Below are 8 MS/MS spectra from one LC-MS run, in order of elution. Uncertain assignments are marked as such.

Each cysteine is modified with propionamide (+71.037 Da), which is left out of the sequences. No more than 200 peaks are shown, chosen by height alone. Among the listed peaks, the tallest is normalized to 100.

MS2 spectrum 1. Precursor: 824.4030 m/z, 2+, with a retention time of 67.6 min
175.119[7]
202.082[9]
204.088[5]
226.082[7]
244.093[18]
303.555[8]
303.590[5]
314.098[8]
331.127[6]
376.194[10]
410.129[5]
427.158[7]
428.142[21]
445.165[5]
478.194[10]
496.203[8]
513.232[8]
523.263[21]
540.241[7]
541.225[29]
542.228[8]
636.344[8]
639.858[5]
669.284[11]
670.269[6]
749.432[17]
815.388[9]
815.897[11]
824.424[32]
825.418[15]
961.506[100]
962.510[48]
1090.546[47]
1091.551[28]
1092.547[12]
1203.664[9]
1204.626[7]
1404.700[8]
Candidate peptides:
* QN[Deamidated]SNIEPDLIFSNR: almost certain
Mass error: +0.9 ppm
Intensity explained: 80%
From protein: Low-density lipoprotein receptor-related protein 2 (LRP2, F1N6H1)
Location: 3189-3202
Explained peaks:
175.12  y1
376.19  y3
523.26  y4
636.34  y5
749.43  y6
961.51  y8
1090.55  y9
1404.70  y12
244.09  b2
331.13  b3
445.17  b4
226.08  b2-18
314.10  b3-17
427.16  b4-18
428.14  b4-17
540.24  b5-18
541.23  b5-17
669.28  b6-18
670.27  b6-17
815.39  prec-18^2+
815.90  prec-17^2+
202.08  internal-SN
542.23  b5-17 isotope
962.51  y8 isotope
1091.55  y9 isotope
1092.55  y9 2nd isotope

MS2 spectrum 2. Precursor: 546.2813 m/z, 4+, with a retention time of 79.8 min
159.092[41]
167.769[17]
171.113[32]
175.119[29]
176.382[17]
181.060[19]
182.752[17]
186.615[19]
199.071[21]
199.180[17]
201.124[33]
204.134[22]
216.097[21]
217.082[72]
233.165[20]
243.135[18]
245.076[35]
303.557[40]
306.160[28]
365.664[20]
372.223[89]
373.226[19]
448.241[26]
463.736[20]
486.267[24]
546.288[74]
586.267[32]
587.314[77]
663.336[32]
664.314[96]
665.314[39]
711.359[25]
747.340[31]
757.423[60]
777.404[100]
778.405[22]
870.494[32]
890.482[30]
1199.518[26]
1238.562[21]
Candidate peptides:
* DEGWLAEHM[Oxidation]LILGITNPAGK at M+1: more likely than not
* DEGW[Oxidation]LAEHMLILGITNPAGK at M+1: less likely
Too few site-determining ions to place the modification firmly.
From protein: Phosphoenolpyruvate carboxykinase [GTP], mitochondrial (PCK2, F1MDS3)
Location: 275-294
Explained peaks, taking the likeliest candidate:
204.13  y2
372.22  y4
186.62  y4^2+
486.27  y5
587.31  y6
757.42  y8
870.49  y9
245.08  b2
217.08  a2
159.09  imm. W
373.23  y4 isotope

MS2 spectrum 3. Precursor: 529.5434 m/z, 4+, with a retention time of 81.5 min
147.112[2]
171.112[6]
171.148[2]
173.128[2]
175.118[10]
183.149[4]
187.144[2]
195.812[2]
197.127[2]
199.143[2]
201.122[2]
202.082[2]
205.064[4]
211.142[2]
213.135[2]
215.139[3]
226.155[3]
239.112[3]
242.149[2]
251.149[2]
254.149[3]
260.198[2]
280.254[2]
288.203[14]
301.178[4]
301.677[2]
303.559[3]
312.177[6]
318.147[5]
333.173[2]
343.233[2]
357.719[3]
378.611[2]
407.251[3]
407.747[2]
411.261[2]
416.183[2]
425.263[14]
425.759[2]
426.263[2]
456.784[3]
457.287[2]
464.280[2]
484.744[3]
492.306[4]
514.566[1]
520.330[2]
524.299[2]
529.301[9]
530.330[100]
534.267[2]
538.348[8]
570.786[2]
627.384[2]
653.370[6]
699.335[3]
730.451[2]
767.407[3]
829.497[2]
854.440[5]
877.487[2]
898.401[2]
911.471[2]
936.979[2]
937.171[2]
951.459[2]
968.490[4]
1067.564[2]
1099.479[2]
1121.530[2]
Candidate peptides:
* M[Oxidation]GLPIHLVVAVNSNDIIHR at M+1: almost certain
Intensity explained: 28%
From protein: Threonine synthase-like 2 (THNSL2, A0AAA9S0R8)
Location: 288-306
Explained peaks:
175.12  y1
312.18  y2
425.26  y3
213.14  y3^2+
538.35  y4
653.37  y5
767.41  y6
854.44  y7
968.49  y8
484.74  y8^2+
1067.56  y9
205.06  b2
318.15  b3
333.17  b6^2+
877.49  b8
524.30  b10^2+
407.25  y3-18
520.33  y4-18
951.46  y8-17
254.15  b3-64
426.26  y3 isotope

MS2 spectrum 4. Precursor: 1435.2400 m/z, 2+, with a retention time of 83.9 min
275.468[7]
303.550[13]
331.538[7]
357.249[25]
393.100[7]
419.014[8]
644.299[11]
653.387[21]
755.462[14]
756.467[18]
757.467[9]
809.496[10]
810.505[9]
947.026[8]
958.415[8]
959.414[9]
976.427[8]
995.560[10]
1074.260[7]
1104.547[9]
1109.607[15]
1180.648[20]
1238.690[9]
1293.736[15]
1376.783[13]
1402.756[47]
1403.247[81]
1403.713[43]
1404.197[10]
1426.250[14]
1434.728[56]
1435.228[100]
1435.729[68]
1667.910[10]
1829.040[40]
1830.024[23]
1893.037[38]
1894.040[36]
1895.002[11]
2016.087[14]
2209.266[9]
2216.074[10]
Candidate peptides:
* TLNFNAEGEPELLM[Oxidation]LANWRPAQPLK at M+1: highly likely
Intensity explained: 59%
From protein: Carbonic anhydrase 2 (CA2, P00921)
Location: 227-251
Explained peaks:
357.25  y3
653.39  y6
809.50  y7
995.56  y8
1109.61  y9
1180.65  y10
1293.74  y11
1893.04  y16
947.03  y16^2+
976.43  b9
2216.07  b19
1829.04  y16-64
644.30  b6-17
958.42  b9-18
959.41  b9-17
1426.25  prec-17^2+
1434.73  prec^2+
810.51  y7 isotope
1435.23  prec^2+ isotope
1435.73  prec^2+ 2nd isotope
1894.04  y16 isotope

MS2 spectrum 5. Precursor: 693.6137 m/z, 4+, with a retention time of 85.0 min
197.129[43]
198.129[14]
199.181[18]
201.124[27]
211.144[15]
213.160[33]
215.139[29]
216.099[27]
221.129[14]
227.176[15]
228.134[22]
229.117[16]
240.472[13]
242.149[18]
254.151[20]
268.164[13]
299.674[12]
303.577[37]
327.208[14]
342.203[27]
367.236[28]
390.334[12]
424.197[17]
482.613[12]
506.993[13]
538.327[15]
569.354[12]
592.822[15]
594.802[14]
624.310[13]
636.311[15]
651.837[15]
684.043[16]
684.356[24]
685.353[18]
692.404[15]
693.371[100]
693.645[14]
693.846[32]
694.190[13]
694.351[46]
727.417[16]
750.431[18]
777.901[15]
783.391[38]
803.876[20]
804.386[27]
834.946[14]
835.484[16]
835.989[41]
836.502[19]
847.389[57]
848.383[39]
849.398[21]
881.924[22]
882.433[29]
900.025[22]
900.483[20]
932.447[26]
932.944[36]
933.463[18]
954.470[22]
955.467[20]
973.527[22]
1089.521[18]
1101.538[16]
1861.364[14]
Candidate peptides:
* LVEMGPAGAQFLGPVIVEIPHFGSM[Oxidation]R at M+3: highly likely
Intensity explained: 18%
From protein: Ankyrin 3 (ANK3, A0AAA9RXF1)
Location: 1046-1071
Explained peaks:
847.39  y7
424.20  y7^2+
1089.52  y9
594.80  y10^2+
777.90  y14^2+
213.16  b2
342.20  b3
954.47  b10
1101.54  b11
783.39  y7-64
955.47  b10 isotope

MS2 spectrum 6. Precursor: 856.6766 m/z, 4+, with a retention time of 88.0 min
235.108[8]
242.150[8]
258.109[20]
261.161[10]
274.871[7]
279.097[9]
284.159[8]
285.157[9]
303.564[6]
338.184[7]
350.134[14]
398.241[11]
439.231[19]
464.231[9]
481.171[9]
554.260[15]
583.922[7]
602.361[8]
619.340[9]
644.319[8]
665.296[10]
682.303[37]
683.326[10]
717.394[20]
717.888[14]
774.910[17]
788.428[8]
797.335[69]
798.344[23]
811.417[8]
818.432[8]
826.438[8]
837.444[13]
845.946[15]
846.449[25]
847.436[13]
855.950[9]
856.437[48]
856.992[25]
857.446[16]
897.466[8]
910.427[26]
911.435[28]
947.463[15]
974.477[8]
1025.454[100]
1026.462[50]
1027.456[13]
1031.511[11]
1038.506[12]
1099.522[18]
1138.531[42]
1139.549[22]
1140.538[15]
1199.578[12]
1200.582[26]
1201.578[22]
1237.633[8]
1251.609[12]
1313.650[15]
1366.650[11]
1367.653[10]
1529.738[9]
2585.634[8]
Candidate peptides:
* AADPVSPLLHELTFQAMAYDLLDIDQDTYR at M+2: highly likely
Intensity explained: 54%
From protein: Syntaxin-binding protein 1 (STXBP2, F1MHC2)
Location: 236-265
Explained peaks:
338.18  y2
439.23  y3
554.26  y4
682.30  y5
797.34  y6
910.43  y7
1025.45  y8
1138.53  y9
1251.61  y10
1366.65  y11
1529.74  y12
258.11  b3
845.95  b16^2+
665.30  y5-17
837.44  b16-17^2+
235.11  internal-AY
279.10  internal-YD
284.16  internal-PVS
350.13  internal-AYD
798.34  y6 isotope
846.45  b16^2+ isotope
911.44  y7 isotope
1026.46  y8 isotope
1027.46  y8 2nd isotope
1367.65  y11 isotope

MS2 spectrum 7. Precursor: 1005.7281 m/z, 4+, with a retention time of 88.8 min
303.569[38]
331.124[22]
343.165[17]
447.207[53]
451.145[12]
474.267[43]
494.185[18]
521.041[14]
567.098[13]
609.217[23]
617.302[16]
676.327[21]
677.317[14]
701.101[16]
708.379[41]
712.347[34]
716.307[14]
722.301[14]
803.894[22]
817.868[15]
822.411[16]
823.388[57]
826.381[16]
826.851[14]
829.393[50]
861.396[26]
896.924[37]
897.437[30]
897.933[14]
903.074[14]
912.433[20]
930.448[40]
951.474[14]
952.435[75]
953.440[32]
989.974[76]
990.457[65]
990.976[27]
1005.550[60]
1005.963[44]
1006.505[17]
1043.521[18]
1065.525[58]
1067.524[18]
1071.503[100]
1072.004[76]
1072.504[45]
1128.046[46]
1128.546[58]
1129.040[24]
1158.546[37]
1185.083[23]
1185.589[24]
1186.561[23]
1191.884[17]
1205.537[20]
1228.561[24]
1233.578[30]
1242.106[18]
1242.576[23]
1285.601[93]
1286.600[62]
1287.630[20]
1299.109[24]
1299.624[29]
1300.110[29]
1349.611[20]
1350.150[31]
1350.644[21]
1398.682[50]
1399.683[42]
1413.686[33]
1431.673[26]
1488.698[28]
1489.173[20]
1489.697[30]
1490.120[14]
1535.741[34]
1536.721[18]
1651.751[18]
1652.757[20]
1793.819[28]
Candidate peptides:
* IM[Oxidation]WPN[Deamidated]GLTIDYTNDLLYWADAHLGYIEFSDLEGR at M+1: highly likely
Intensity explained: 59%
From protein: Low-density lipoprotein receptor-related protein 2 (LRP2, F1N6H1)
Location: 3360-3393
Explained peaks:
474.27  y4
676.33  y6
823.39  y7
952.44  y8
1065.53  y9
1228.56  y10
1285.60  y11
1398.68  y12
1535.74  y13
803.89  y14^2+
861.40  y15^2+
896.92  y16^2+
989.97  y17^2+
1071.50  y18^2+
1128.05  y19^2+
1242.11  y21^2+
1299.11  y22^2+
1488.70  y25^2+
447.21  b3
716.31  b6
829.39  b7
930.45  b8
1043.52  b9
1158.55  b10
1536.72  b13
1651.75  b14
1233.58  y21-17^2+
912.43  b8-18
331.12  internal-TND
494.19  internal-DYTN
953.44  y8 isotope
1072.00  y18^2+ isotope
1072.50  y18^2+ 2nd isotope
1128.55  y19^2+ isotope
1129.04  y19^2+ 2nd isotope
1286.60  y11 isotope
1399.68  y12 isotope
1652.76  b14 isotope

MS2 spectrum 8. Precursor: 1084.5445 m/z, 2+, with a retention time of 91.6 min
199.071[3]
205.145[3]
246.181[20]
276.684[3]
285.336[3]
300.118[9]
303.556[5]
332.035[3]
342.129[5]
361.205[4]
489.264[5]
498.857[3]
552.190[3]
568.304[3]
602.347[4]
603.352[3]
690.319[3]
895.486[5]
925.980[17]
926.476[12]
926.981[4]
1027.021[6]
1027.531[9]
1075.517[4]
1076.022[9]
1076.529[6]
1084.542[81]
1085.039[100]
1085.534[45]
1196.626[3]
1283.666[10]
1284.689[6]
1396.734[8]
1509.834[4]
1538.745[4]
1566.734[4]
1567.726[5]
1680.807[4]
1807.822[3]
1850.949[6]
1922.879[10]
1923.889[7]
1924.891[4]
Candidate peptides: not identified

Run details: This sample is of Bos taurus origin. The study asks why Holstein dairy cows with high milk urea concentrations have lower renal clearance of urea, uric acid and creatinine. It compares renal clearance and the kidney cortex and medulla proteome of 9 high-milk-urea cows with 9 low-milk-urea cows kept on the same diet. The sample: strain: German Holstein; material: kidney cortex and medulla; medium: total mixed ration, 15% crude protein. Digest: trypsin. For these measurements the instrument was Q Exactive HF.